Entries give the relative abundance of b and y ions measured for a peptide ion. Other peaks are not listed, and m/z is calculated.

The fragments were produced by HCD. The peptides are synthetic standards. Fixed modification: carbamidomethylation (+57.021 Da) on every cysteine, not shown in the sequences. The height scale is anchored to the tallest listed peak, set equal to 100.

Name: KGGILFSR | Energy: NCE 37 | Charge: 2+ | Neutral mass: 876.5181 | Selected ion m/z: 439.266
Product m/z | height | ion
:-: | :-: | :-:
175.119 | 16 | y(1)
186.124 | 2 | b(2)
243.145 | 2 | b(3)
261.655 | 1 | y(4)^2
262.151 | 6 | y(2)
352.211 | 1 | b(7)^2
356.229 | 2 | b(4)
409.219 | 11 | y(3)
469.313 | 1 | b(5)
522.303 | 23 | y(4)
616.382 | 1 | b(6)
635.388 | 5 | y(5)
692.409 | 22 | y(6)
703.414 | 1 | b(7)
749.430 | 100 | y(7)

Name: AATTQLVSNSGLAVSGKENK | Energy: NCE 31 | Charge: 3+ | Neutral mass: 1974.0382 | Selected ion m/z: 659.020
Product m/z | height | ion
:-: | :-: | :-:
131.081 | 11 | y(2)^2
143.081 | 26 | b(2)
147.113 | 48 | y(1)
244.129 | 33 | b(3)
261.156 | 28 | y(2)
381.211 | 20 | y(7)^2
575.315 | 23 | y(5)
602.320 | 87 | y(12)^2
645.836 | 100 | y(13)^2
662.347 | 65 | y(6)
695.370 | 100 | y(14)^2
751.912 | 86 | y(15)^2
761.415 | 43 | y(7)
815.942 | 46 | y(16)^2
832.452 | 58 | y(8)
866.465 | 42 | y(17)^2
1002.558 | 29 | y(10)
1290.665 | 28 | y(13)

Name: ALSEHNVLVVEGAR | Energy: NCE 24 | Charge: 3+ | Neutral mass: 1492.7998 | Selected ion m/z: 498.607
Product m/z | height | ion
:-: | :-: | :-:
175.119 | 3 | y(1)
185.128 | 14 | b(2)
216.614 | 1 | y(4)^2
246.156 | 2 | y(2)
266.148 | 20 | y(5)^2
272.160 | 1 | b(3)
303.178 | 38 | y(3)
315.682 | 6 | y(6)^2
326.656 | 1 | b(6)^2
372.224 | 2 | y(7)^2
376.190 | 16 | b(7)^2
432.220 | 66 | y(4)
432.732 | 21 | b(8)^2
482.267 | 11 | b(9)^2
531.289 | 100 | y(5)
531.801 | 2 | b(10)^2
538.262 | 1 | b(5)
547.309 | 10 | y(10)^2
596.322 | 1 | b(11)^2
611.831 | 2 | y(11)^2
630.357 | 80 | y(6)
652.305 | 5 | b(6)
655.347 | 78 | y(12)^2
711.889 | 6 | y(13)^2
743.441 | 14 | y(7)
751.373 | 59 | b(7)
842.509 | 2 | y(8)
864.457 | 44 | b(8)
956.552 | 3 | y(9)
963.526 | 29 | b(9)
1062.594 | 2 | b(10)
1093.611 | 1 | y(10)